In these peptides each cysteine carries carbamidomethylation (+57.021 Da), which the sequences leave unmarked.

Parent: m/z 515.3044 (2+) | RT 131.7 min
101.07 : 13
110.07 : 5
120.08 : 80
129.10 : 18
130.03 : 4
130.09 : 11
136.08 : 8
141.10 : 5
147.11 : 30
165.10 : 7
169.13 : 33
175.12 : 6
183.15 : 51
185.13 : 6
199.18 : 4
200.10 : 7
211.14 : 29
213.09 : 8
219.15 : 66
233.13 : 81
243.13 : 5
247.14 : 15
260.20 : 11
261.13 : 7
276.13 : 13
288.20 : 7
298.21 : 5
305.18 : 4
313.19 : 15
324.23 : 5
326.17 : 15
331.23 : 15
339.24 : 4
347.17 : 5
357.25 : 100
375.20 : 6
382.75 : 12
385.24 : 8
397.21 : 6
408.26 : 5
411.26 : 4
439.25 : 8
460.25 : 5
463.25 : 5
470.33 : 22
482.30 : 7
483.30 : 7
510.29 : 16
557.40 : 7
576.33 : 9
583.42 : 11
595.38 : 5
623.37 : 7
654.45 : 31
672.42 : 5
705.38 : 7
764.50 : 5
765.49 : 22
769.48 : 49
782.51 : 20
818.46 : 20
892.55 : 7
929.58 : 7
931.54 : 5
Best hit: M(+15.99)LPDLIALK [99%]
Chemical formula: C47H84N10O13S
Calculated monoisotopic mass: 1028.5940 Da
Precursor mass error: +0.2 ppm
Intensity explained: 29%
Bonds covered: 6 of 8
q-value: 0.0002
Neutral mass: 1028.594 Da
Fragment annotation:
- 233.13: a2
- 769.48: y7
- 147.11: y1
- 129.10: y1-18
- 510.29: int. PDLIA
- 326.17: int. LPD
- 331.23: y3
- 130.09: y1-17
- 260.20: y2
- 385.24: y7^2
- 439.25: int. LPDL
- 557.40: y5
- 483.30: p-64^2
- 261.13: b2
- 623.37: int. PDLIAL
- 672.42: y6
- 298.21: int. LIA

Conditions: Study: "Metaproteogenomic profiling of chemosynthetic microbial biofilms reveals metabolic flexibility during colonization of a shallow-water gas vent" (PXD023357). Recorded for this sample: organism: microbial mat metagenome (Epsilon- and Gammaproteobacteria); material: filamentous microbial biofilm; setting: shallow-water marine gas vent, about 3 m depth; extract: total protein, Laemmli buffer and urea, in-gel trypsin digest; method: label-free nanoLC-MS/MS, C18, Q Exactive HF, data-dependent acquisition. Protein cleavage by trypsin.